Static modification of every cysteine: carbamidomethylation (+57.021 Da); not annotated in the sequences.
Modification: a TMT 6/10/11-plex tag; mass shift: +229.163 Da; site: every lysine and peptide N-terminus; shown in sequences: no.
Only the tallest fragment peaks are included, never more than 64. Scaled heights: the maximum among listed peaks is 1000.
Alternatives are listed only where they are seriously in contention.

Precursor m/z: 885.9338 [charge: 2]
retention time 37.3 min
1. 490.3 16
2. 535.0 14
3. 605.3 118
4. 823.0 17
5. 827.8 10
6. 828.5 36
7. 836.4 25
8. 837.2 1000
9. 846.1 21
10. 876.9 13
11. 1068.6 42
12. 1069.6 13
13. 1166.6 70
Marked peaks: 1166.6: y7, 605.3: b3, 1068.6: y7-H3PO4, 837.2: prec-H3PO4++
Peptide: MEDPQRS(ph)QNK (90%)
PTMs: phosphorylation on S7; Molecular formula: C64[13C]8H122N19[15N]2O26PS; Explained intensity: 88%; Bonds covered: 1 of 9; From protein: Ephexin-1 (Ngef, Q8CHT1); Protein positions: 690-699; Species: Mus musculus; Precursor neutral mass: 1769.853 Da; Residues the ladder does not order: M1-D3, P4-K10

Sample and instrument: The sample comes from Mus musculus. Sample conditions: material: striatum; treatment: L-DOPA; extract: phosphopeptide enrichment (Fe-NTA). The peptides result from digestion with trypsin. Acquisition details: instrument Orbitrap Fusion, fragmentation CID. Low-resolution MS/MS; allow 0.5 m/z on fragment masses.